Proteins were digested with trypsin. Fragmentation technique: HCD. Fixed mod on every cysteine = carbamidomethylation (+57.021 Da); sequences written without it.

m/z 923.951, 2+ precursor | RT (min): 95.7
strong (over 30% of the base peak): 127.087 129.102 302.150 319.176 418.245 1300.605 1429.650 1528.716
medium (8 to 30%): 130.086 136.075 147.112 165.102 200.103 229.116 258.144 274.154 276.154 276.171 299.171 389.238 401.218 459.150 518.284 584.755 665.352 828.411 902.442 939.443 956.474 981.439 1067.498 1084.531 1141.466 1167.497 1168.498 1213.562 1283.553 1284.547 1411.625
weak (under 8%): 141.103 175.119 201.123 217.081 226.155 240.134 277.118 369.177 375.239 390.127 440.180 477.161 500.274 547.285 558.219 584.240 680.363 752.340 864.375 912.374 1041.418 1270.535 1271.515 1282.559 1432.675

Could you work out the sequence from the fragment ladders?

Precursor record: m/z 923.951 | charge 2+ | neutral mass 1845.887 Da.

Reading from the C-terminal end, the y series starts at water plus a proton (19.018):
y1 147.112: +128.094 = K
y2 276.154: +129.042 = E
y3 389.238: +113.084 = L/I
y4 518.284: +129.046 = E
y5 665.352: +147.068 = F
y6 828.411: +163.059 = Y
y7 956.474: +128.063 = Q
y8 1084.531: +128.057 = Q
y9 1213.562: +129.031 = E
y10 1300.605: +87.043 = S
y11 1429.650: +129.045 = E
y12 1528.716: +99.066 = V
How far from the last y ion to MH+? 318.18 = an open gap

We read the b series from the N-terminus, starting from a proton (1.007):
b 319.176: +318.169 = an open gap
b 418.245: +99.069 = V
b 547.285: +129.040 = E

From these steps alone: [318.169]VESEQQYFELEK. Each L may be isoleucine.

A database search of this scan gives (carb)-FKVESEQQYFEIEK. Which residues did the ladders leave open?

318.169: (carb)-FK, 318.169 by calculation
Peptide mass: 1845.878 Da (calculated).

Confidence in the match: 0.99
Assigned peaks:
129.102 → y1-H2O
130.086 → y1-NH3
136.075 → immonium Y
147.112 → y1
201.123 → int VE-CO
217.081 → int ES
229.116 → int VE
258.144 → y2-H2O
276.154 → y2
277.118 → int FE
302.150 → b2-NH3
319.176 → b2
389.238 → y3
401.218 → b3-NH3
418.245 → b3
440.180 → int YFE
500.274 → y4-H2O
518.284 → y4
547.285 → b4
665.352 → y5
828.411 → y6
939.443 → y7-NH3
956.474 → y7
1067.498 → y8-NH3
1084.531 → y8
1213.562 → y9
1300.605 → y10
1411.625 → y11-H2O
1429.650 → y11
1528.716 → y12